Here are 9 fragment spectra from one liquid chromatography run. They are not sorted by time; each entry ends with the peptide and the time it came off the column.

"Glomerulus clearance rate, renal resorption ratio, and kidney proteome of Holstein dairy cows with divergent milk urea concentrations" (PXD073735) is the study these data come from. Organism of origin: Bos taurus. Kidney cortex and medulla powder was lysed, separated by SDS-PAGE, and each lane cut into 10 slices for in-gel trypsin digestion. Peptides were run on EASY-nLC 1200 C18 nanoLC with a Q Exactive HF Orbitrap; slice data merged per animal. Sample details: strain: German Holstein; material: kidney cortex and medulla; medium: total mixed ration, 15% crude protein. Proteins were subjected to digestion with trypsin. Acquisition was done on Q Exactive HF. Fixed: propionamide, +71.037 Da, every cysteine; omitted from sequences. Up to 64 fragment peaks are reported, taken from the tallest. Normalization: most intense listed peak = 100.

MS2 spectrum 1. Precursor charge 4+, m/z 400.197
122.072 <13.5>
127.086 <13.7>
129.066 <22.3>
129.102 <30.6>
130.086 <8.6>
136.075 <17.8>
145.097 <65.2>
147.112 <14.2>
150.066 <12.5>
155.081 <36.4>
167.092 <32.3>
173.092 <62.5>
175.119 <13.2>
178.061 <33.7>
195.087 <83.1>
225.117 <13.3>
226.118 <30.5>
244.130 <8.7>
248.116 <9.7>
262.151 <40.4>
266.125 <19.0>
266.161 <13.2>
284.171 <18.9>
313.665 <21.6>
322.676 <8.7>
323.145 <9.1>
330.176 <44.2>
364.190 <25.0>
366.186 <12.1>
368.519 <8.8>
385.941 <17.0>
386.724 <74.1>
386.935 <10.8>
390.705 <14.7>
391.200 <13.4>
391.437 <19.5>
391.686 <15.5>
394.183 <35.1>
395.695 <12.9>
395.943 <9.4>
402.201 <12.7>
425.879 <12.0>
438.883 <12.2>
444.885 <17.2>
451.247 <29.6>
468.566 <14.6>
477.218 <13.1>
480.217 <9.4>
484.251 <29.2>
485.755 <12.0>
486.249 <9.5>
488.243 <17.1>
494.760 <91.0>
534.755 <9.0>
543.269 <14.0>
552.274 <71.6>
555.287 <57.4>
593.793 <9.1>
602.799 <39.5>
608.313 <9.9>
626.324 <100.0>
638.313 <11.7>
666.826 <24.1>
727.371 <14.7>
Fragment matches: y1 (175.119), y2 (262.151), y4 (488.243), y5++ (322.676), y6++ (386.724), y7++ (451.247), y8++ (494.760), y8+++ (330.176), y9++ (552.274), y9+++ (368.519), y10++ (602.799), y10+++ (402.201), y11++ (638.313), y11+++ (425.879), y12++ (666.826), y12+++ (444.885), y13+++ (468.566), y14++++ (385.941), b2 (195.087), b3 (266.125), b4 (323.145), b5 (394.183), b6++ (248.116), y8-H2O++ (485.755), y8-NH3++ (486.249), y9-H2O++ (543.269), y10-H2O++ (593.793), b6-H2O (477.218), a2 (167.092), a5 (366.186), precursor-H2O++++ (395.695), precursor-NH3++++ (395.943), internal-AG (129.066), internal-AT-CO (145.097), internal-AT-H2O (155.081), internal-AT (173.092)
Match: GHAGATDSEKRPESR, confident
Retention time: 7.8 min

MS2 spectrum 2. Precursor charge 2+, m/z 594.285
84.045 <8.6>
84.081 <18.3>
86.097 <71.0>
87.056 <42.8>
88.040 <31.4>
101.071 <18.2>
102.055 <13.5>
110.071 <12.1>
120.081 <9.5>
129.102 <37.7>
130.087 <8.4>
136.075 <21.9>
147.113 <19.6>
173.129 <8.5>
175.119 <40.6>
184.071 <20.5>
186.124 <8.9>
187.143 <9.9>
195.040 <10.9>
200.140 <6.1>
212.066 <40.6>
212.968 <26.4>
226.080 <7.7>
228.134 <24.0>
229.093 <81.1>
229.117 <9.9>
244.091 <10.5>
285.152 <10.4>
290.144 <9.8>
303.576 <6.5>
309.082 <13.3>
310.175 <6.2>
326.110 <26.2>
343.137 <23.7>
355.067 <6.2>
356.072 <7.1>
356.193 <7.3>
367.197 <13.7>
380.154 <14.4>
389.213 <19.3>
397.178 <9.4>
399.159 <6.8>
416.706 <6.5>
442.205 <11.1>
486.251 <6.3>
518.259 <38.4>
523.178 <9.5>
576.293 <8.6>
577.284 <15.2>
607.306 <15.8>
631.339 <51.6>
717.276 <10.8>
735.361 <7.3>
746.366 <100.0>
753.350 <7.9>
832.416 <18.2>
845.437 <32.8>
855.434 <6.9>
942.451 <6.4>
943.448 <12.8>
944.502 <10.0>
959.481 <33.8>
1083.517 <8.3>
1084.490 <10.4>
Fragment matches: y1 (175.119), y2 (290.144), y3 (389.213), y4 (518.259), y5 (631.339), y6 (746.366), y7 (845.437), y8 (959.481), b2 (229.093), b3 (343.137), b4 (442.205), y8-NH3 (942.451), b2-NH3 (212.066), b3-NH3 (326.110), a1 (87.056), internal-DI (229.117), imm(E-H2O) (84.045), imm(L/I) (86.097), imm(D) (88.040), imm(E) (102.055)
Match: NNNVDIEVDR, confident
Retention time: 30.1 min

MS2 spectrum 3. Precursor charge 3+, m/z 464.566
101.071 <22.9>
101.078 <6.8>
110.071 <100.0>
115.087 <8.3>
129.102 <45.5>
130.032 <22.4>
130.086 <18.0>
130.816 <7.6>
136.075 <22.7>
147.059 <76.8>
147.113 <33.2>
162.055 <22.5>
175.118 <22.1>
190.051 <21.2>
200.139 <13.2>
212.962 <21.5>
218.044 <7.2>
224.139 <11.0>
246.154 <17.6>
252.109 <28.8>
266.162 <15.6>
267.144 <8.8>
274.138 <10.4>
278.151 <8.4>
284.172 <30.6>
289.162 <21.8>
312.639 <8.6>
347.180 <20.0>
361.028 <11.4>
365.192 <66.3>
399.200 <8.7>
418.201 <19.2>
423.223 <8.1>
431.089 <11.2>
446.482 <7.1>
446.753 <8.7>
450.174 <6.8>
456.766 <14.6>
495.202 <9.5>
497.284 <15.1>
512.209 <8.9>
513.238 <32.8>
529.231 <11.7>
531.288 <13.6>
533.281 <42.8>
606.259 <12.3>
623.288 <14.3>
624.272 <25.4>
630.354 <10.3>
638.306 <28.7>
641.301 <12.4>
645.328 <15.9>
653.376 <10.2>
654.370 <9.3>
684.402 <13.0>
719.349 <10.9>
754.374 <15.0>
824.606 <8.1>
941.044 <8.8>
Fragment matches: y1 (147.113), y2 (284.172), y3 (399.200), y4 (513.238), y5 (641.301), y6 (754.374), b2 (252.109), b3 (365.192), b5 (638.306), b10++ (623.288), y1-H2O (129.102), y1-NH3 (130.086), y2-H2O (266.162), y2-NH3 (267.144), y5-NH3 (624.272), y5-NH3++ (312.639), b3-H2O (347.180), imm(Q) (101.071), imm(H) (110.071)
Match: HNIVCLQNDHK, confident
Retention time: 17.8 min

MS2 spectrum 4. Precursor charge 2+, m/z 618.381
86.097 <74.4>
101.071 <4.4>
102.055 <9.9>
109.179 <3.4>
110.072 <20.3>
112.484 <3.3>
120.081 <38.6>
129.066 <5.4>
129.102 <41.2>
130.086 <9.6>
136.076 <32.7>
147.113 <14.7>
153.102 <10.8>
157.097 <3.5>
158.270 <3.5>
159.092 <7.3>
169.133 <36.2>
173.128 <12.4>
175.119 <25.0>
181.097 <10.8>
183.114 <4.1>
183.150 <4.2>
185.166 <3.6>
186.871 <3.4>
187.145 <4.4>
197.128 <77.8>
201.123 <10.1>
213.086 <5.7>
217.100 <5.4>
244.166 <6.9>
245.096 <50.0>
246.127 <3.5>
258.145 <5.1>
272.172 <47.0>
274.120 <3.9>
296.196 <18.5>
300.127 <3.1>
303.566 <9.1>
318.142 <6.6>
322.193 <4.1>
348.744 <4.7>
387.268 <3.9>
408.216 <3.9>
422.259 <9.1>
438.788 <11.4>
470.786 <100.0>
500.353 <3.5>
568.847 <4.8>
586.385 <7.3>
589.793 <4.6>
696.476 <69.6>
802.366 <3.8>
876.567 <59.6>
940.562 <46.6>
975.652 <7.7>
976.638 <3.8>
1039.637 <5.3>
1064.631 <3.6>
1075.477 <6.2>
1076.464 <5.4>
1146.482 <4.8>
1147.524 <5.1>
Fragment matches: y1 (175.119), y3 (387.268), y4 (500.353), y6 (696.476), y6++ (348.744), y7++ (422.259), y8 (940.562), y8++ (470.786), y9 (1039.637), y10++ (568.847), b2 (197.128), b3 (296.196), y8-CH4SO (876.567), y8-CH4SO++ (438.788), a2 (169.133), precursor-CH4SO++ (586.385), internal-PM[Oxidation]-CO (217.100), internal-PM[Oxidation] (245.096), imm(L/I) (86.097)
Match: VPVPM[Oxidation]PVIVLR, confident
Retention time: 57.8 min

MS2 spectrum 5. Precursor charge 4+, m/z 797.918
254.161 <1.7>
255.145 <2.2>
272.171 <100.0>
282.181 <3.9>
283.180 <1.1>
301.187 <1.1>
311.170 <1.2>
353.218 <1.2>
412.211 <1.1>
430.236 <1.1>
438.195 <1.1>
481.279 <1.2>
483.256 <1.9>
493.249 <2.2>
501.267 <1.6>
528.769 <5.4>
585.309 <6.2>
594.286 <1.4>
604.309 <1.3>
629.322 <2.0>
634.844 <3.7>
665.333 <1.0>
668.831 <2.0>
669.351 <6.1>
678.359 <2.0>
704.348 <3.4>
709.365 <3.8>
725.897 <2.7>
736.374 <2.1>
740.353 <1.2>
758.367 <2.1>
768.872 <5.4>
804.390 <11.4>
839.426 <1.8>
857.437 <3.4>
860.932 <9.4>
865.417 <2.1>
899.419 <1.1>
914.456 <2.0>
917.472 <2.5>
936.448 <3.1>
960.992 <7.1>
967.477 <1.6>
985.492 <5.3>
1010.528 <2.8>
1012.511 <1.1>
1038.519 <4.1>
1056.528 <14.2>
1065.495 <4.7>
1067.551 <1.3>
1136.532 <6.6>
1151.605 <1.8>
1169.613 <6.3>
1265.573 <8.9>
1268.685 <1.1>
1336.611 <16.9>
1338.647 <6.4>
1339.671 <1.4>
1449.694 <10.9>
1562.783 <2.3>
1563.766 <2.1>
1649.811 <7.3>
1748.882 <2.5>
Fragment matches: y2 (272.171), y7 (709.365), y12++ (604.309), y13++ (668.831), y14++ (704.348), y15++ (768.872), y16++ (804.390), y17++ (860.932), y18++ (917.472), y19++ (960.992), y20++ (1010.528), b6 (501.267), b7 (629.322), b8 (758.367), b9 (857.437), b10 (914.456), b11 (985.492), b12 (1056.528), b13 (1169.613), b14 (1268.685), y2-H2O (254.161), y2-NH3 (255.145), b4-H2O (311.170), b6-H2O (483.256), b8-H2O (740.353), b9-H2O (839.426), b11-H2O (967.477), b12-H2O (1038.519), b13-H2O (1151.605), internal-PGAPD (438.195)
Match: AGSLTAQEVGAALVSLLAEAEAEAARPGAPDPR, confident
Retention time: 84.1 min

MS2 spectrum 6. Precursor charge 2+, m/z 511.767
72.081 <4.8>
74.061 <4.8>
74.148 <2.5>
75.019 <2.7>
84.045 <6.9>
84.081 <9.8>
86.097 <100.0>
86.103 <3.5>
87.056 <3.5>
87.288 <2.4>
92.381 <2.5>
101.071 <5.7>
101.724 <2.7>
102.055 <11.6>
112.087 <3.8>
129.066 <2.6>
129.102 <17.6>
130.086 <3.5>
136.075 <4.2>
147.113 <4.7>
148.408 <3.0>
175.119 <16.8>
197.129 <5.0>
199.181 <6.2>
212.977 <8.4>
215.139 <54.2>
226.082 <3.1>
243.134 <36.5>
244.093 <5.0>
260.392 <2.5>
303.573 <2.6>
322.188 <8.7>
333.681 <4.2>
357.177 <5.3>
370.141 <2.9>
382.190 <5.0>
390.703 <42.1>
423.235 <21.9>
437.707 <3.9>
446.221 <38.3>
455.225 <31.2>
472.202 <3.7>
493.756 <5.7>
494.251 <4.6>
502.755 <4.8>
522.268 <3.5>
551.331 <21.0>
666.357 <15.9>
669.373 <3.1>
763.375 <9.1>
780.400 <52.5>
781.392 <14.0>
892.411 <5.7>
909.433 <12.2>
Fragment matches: y1 (175.119), y2 (322.188), y3 (423.235), y4 (551.331), y5 (666.357), y5++ (333.681), y6 (780.400), y6++ (390.703), y7++ (455.225), b2 (243.134), b3 (357.177), b4 (472.202), y6-NH3 (763.375), y6-NH3++ (382.190), y7-NH3 (892.411), y7-H2O++ (446.221), a2 (215.139), internal-EN-H2O (226.082), internal-EN (244.093), imm(T) (74.061), imm(E-H2O) (84.045), imm(K-NH3) (84.081), imm(L/I) (86.097), imm(N) (87.056), imm(E) (102.055), imm(R-NH3) (112.087)
Match: LENDKTFR, confident
Retention time: 13.6 min

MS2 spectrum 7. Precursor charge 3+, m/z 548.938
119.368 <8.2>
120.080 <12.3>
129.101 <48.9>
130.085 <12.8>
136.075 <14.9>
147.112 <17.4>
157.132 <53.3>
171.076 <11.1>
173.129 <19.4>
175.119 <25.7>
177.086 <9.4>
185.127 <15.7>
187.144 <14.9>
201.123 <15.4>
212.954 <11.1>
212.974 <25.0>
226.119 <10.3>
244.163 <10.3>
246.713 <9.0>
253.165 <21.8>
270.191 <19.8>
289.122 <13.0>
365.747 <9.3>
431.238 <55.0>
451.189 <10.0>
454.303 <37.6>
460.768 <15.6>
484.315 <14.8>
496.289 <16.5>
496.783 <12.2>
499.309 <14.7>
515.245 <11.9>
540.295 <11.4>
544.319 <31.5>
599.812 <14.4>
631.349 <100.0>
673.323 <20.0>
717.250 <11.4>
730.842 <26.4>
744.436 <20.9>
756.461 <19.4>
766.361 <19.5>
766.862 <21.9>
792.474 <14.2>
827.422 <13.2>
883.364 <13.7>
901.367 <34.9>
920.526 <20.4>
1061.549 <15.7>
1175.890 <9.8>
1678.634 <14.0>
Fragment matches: y1 (175.119), y3 (431.238), y4 (544.319), y5 (631.349), y6 (744.436), y9 (1061.549), y10++ (599.812), y11++ (673.323), y12++ (730.842), y13++ (766.361), b2 (185.127), b8 (901.367), b8++ (451.189), b8-H2O (883.364), a2 (157.132), internal-IS-CO (173.129), internal-IS (201.123), y13++ iso1 (766.862)
Match: LADM[Oxidation]HSTEISLQQR, confident
Retention time: 30.1 min

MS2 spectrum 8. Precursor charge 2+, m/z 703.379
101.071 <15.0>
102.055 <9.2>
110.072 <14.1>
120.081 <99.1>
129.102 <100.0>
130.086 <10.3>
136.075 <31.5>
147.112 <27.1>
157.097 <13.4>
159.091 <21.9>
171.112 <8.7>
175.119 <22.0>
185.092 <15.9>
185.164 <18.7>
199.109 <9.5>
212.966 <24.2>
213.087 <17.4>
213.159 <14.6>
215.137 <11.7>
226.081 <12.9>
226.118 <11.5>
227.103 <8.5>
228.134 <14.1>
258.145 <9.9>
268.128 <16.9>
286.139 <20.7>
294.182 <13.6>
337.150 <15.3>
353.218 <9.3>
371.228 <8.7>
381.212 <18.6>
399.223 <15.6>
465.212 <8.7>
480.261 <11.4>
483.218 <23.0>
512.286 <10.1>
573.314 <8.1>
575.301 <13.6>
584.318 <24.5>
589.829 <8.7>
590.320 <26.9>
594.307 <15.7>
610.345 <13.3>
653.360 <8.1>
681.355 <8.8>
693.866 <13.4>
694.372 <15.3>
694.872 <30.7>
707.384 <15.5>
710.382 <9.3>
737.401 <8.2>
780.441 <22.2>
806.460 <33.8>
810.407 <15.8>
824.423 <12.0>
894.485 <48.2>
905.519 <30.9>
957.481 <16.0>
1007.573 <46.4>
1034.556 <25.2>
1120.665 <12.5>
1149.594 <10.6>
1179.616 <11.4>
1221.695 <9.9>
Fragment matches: y1 (147.112), y2 (294.182), y3 (480.261), y4 (594.307), y5 (707.384), y6 (806.460), y7 (905.519), y8 (1034.556), y1-H2O (129.102), y1-NH3 (130.086), y9-NH3++ (573.314), b2-H2O (226.081), b4-H2O (483.218), b6-H2O (681.355), a1 (102.055), precursor-H2O++ (694.372), precursor-NH3++ (694.872), imm(F) (120.081), imm(W) (159.091)
Match: ENKEVVLNWFK, confident
Apparently also in the isolation window: IRAQDPEFPDLNSAITYR, 3+, precursor 702.69. Ions: y1 (175.119), b5 (584.318), y6 (710.382), b7 (810.407), y7 (824.423), b8 (957.481), y10 (1149.594)
Retention time: 57.4 min

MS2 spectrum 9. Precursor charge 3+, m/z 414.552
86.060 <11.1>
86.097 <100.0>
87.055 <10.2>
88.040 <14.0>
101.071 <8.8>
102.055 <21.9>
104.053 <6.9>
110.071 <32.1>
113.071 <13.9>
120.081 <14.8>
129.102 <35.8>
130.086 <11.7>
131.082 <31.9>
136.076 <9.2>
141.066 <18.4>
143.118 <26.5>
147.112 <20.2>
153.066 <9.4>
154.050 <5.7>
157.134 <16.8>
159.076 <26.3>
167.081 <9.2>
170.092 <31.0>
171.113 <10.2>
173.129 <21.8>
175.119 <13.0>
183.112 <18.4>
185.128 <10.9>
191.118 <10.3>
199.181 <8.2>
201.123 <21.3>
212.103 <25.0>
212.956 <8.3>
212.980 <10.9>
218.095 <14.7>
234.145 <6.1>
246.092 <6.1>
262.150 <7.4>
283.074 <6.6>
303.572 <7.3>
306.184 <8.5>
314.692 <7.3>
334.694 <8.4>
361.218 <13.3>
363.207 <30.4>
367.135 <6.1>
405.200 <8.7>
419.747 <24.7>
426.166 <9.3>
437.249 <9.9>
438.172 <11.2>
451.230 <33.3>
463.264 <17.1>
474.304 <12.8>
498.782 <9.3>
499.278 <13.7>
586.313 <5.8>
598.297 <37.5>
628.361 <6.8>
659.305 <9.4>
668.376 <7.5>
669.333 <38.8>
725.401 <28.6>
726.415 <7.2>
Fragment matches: y1 (175.119), y2 (262.150), y3 (361.218), y4 (474.304), y5++ (306.184), y6 (668.376), y6++ (334.694), y7 (725.401), y7++ (363.207), y8++ (419.747), y9++ (463.264), y10++ (498.782), b2 (246.092), a1 (87.055), a2 (218.095), internal-HIVS (437.249), imm(L/I) (86.097), imm(M) (104.053), imm(H) (110.071)
Match: NMASLGGHIVSR, confident
Retention time: 30.1 min